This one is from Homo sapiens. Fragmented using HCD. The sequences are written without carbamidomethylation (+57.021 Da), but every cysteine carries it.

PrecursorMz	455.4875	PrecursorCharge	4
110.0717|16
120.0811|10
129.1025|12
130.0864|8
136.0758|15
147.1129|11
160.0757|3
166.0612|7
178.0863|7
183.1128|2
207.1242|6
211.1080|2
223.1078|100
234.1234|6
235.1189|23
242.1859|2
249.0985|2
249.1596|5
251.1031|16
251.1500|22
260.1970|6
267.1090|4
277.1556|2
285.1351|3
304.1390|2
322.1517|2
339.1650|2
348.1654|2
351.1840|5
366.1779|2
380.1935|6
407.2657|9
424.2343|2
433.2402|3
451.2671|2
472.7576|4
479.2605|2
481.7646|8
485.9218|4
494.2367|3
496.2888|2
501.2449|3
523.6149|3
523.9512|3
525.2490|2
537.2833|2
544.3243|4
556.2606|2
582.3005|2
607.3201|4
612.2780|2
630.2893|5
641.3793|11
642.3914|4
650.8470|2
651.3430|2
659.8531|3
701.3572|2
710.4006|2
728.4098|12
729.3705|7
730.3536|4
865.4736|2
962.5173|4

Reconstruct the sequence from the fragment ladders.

Precursor: m/z 455.4875; charge: 4+; neutral mass: 1817.921 Da.

Reading from the C-terminal end, the y series starts at water plus a proton (19.018):
y1 147.1129: +128.0951 = K
y2 260.1970: +113.0841 = L/I
y3 407.2657: +147.0687 = F
y4 544.3243: +137.0586 = H
y5 641.3793: +97.0550 = P
y6 728.4098: +87.0305 = S
y7 865.4736: +137.0638 = H
y8 962.5173: +97.0437 = P
Interval from the last y ion to the full peptide (MH+): 856.41 = an unassigned stretch

For the b series, read from the N-terminus and start from a proton (1.007):
b2 251.1031: +250.0958 = possibly S + Y (order not shown)
b4 501.2449: +250.1418 = possibly H + L/I (order not shown)
b5 630.2893: +129.0444 = E

Joining the ladders at b 630.2893 and y 962.5173: 227.13 = possibly A + R, or L/I + N, or Q + V (order not shown)

Sequence with mass gaps: <gap 250.0958><gap 250.1418>E<gap 227.13>PHSPHFLK. Any L could be I.

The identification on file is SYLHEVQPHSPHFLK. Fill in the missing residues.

250.0958 = SY (calculated 250.095)
250.1418 = LH (calculated 250.143)
227.13 = VQ (calculated 227.127)
Peptide mass: 1817.921 Da (calculated).

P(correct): 99%
Fragment assignments:
H immonium	110.0717
F immonium	120.0811
y1-H2O	129.1025
y1-NH3	130.0864
Y immonium	136.0758
y1	147.1129
PH-CO internal	207.1242
a2	223.1078
PH internal	235.1189
y2-H2O	242.1859
HE-H2O internal	249.0985
YL-CO internal	249.1596
b2	251.1031
LH internal	251.1500
y2	260.1970
HE internal	267.1090
YL internal	277.1556
HF internal	285.1351
PHS-H2O internal	304.1390
PHS internal	322.1517
HEV-H2O internal	348.1654
HEV internal	366.1779
LHE internal	380.1935
y3	407.2657
y7-H2O++	424.2343
y7++	433.2402
y8-H2O++	472.7576
LHEV internal	479.2605
y8++	481.7646
y12+++	485.9218
HEVQ internal	494.2367
b4	501.2449
y13+++	523.6149
y13+++ isotope	523.9512
y9-NH3++	537.2833
y4	544.3243
PHSPH internal	556.2606
b5-H2O	612.2780
b5	630.2893
y5	641.3793
y11-H2O++	650.8470
y11-H2O++ isotope	651.3430
y11++	659.8531
y6-H2O	710.4006
y6	728.4098
y7	865.4736
y8	962.5173